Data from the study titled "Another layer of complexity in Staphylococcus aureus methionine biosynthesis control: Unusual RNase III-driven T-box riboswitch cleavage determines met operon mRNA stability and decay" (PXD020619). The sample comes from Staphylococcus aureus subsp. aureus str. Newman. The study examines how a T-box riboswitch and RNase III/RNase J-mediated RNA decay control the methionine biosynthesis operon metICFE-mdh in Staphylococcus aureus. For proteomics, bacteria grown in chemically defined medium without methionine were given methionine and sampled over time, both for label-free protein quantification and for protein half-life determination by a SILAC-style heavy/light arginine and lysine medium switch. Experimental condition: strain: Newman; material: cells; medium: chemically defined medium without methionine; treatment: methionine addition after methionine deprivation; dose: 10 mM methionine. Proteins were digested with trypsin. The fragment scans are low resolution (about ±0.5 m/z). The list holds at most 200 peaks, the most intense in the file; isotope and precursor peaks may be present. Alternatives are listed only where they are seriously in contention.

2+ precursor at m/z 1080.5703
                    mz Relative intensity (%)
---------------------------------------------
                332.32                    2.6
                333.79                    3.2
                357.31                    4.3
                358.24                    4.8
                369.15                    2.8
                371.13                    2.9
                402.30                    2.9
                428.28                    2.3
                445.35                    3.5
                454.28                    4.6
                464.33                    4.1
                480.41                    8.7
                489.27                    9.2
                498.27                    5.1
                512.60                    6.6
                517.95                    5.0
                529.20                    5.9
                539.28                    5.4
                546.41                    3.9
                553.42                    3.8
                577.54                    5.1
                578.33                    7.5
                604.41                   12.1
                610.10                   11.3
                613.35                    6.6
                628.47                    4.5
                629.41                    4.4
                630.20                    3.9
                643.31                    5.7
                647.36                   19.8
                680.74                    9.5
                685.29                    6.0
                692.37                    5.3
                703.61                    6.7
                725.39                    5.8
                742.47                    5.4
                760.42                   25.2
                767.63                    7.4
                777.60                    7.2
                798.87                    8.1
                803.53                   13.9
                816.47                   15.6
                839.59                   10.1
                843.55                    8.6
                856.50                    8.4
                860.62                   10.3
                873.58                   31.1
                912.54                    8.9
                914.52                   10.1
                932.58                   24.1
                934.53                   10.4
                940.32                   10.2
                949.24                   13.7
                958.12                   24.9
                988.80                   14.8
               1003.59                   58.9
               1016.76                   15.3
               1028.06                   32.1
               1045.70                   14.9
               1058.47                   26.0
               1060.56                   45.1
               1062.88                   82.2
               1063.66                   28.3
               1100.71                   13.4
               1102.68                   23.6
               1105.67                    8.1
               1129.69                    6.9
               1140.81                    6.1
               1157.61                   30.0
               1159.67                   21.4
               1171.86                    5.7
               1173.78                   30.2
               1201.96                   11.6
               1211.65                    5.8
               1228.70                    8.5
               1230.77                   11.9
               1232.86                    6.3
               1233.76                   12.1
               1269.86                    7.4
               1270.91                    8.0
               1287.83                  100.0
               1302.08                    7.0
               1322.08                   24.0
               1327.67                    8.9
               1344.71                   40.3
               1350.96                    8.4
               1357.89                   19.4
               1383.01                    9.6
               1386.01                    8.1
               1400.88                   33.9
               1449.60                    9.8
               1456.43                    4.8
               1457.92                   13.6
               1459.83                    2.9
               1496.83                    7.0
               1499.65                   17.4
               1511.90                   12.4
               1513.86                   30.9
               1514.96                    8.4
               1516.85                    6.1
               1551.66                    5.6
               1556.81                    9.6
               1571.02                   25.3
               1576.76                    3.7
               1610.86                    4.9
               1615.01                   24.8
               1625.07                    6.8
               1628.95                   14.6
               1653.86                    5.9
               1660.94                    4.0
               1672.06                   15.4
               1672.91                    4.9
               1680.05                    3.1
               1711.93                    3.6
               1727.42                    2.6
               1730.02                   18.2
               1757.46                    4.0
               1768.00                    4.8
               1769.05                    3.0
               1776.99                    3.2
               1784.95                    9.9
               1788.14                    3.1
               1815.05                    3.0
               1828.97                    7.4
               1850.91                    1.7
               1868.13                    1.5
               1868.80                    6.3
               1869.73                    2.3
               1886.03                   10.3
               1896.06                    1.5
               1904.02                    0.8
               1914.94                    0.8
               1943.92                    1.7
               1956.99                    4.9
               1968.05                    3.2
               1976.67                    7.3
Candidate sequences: {"[+57.0215]-MNKTDLINAVAEQADLTKK": "60%", "MNK[+57.0215]TDLINAVAEQADLTKK": "30%"}
The fragments leave the site open.
Taxon: Staphylococcus aureus
Fragment assignments under the best match:
y3-18	358.24
y4	489.27
y5	604.41
b5	647.36
b6-18	742.47
b6	760.42
y7	803.53
b7-17	856.50
b7	873.58
y8-18	914.52
y8	932.58
y9	1003.59
b9	1058.47
y10	1102.68
a10	1129.69
b10	1157.61
y11	1173.78
b11-17	1211.65
b11	1228.70
y12	1287.83
b12	1357.89
y13	1400.88
y14-17	1496.83
y14	1513.86
y14 isotope	1514.96
b14	1556.81
y15-18	1610.86
y15	1628.95
b15-18	1653.86
y16-18	1711.93
y16	1730.02
b16-17	1768.00
b16-17 isotope	1769.05
b16	1784.95
b17-18	1868.13
b17	1886.03